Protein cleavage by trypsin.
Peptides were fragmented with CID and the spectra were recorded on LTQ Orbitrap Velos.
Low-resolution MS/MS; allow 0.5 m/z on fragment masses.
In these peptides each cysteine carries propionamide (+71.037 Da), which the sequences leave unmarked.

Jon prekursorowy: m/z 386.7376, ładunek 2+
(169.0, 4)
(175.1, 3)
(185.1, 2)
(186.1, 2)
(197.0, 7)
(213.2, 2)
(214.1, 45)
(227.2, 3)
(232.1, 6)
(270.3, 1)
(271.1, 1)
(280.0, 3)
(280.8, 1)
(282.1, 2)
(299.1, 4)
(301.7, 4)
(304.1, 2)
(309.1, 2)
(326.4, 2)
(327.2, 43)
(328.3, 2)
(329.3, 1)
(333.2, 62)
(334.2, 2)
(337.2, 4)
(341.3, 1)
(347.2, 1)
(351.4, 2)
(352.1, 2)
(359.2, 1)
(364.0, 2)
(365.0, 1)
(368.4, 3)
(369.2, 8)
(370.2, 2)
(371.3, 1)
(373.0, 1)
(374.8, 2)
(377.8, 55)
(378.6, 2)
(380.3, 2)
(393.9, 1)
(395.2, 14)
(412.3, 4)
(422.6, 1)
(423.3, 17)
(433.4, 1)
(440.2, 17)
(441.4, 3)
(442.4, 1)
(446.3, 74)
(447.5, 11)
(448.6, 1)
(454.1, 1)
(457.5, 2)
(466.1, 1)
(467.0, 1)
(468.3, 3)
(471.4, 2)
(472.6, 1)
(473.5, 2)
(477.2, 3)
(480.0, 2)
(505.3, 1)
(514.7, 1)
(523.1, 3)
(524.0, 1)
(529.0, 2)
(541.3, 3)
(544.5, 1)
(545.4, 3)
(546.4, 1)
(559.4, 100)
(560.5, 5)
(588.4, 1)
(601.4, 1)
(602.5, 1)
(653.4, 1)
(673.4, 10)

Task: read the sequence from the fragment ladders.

Neutral mass 771.461 Da (precursor m/z 386.7376, 2+).

y series, read from the C-terminus, starting from water plus a proton (19.018):
y1 175.1: +156.1 = R
y2 232.1: +57.0 = G
y3 333.2: +101.1 = T
y4 446.3: +113.1 = L/I
y5 559.4: +113.1 = L/I
y6 673.4: +114.0 = N
Delta mass, final y ion to intact peptide (MH+): 99.1 = V

The b ions, taken from the N-terminus, build up from a proton (1.007):
b2 214.1: +213.1 = a gap that could be G + R, or N + V
b3 327.2: +113.1 = L/I
b4 440.2: +113.0 = L/I
Whole peptide (MH+, less water) minus the last b ion: 314.3 = a gap that could be K/Q + W

For the matched peptide, VNLITGR, the calculated mass is 771.460 Da. Caveat: nothing in these steps tells L from I.

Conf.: 0.99
Explained peaks: 175.1 [y(1)]; 197.0 [b(2)-17]; 214.1 [b(2)]; 232.1 [y(2)]; 299.1 [a(3)]; 309.1 [b(3)-18]; 327.2 [b(3)]; 333.2 [y(3)]; 337.2 [y(6)^2]; 377.8 [p-18^2]; 412.3 [a(4)]; 423.3 [b(4)-17]; 440.2 [b(4)]; 441.4 [b(4) isotope]; 446.3 [y(4)]; 559.4 [y(5)]; 560.5 [y(5) isotope]; 673.4 [y(6)]